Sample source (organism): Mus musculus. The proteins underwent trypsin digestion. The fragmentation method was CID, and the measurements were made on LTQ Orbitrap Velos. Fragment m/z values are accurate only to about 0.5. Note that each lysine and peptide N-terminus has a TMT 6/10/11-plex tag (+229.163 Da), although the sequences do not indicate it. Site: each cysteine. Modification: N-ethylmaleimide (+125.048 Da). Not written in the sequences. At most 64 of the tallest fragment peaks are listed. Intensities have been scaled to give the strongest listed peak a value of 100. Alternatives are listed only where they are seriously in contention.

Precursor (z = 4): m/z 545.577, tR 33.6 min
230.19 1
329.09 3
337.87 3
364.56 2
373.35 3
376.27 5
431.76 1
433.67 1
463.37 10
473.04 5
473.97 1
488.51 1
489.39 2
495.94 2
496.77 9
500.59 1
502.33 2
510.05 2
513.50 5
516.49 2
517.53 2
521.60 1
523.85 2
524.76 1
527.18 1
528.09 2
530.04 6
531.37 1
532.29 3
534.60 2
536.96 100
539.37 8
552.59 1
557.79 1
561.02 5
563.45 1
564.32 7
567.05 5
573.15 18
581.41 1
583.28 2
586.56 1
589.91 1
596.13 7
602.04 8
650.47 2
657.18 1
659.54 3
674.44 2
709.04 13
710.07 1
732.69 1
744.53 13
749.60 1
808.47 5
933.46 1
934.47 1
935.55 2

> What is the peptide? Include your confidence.
ALVVHIHGGGFVAQTSK, 0.99

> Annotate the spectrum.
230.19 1 ?
329.09 3 ?
337.87 3 ?
364.56 2 ?
373.35 3 ?
376.27 5 y1+
431.76 1 ?
433.67 1 ?
463.37 10 y2+
473.04 5 ?
473.97 1 ?
488.51 1 ?
489.39 2 ?
495.94 2 ?
496.77 9 b13+++
500.59 1 ?
502.33 2 ?
510.05 2 ?
513.50 5 b3+
516.49 2 ?
517.53 2 ?
521.60 1 ?
523.85 2 ?
524.76 1 ?
527.18 1 ?
528.09 2 ?
530.04 6 ?
531.37 1 ?
532.29 3 ?
534.60 2 ?
536.96 100 ?
539.37 8 ?
552.59 1 ?
557.79 1 ?
561.02 5 ?
563.45 1 ?
564.32 7 y3+
567.05 5 ?
573.15 18 b15+++
581.41 1 ?
583.28 2 ?
586.56 1 ?
589.91 1 ?
596.13 7 ?
602.04 8 b16+++
650.47 2 ?
657.18 1 ?
659.54 3 ?
674.44 2 ?
709.04 13 b12++
710.07 1 ?
732.69 1 ?
744.53 13 b13++
749.60 1 ?
808.47 5 b14++
933.46 1 ?
934.47 1 ?
935.55 2 ?

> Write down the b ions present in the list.
b3, b12, b13, b14, b15 and b16.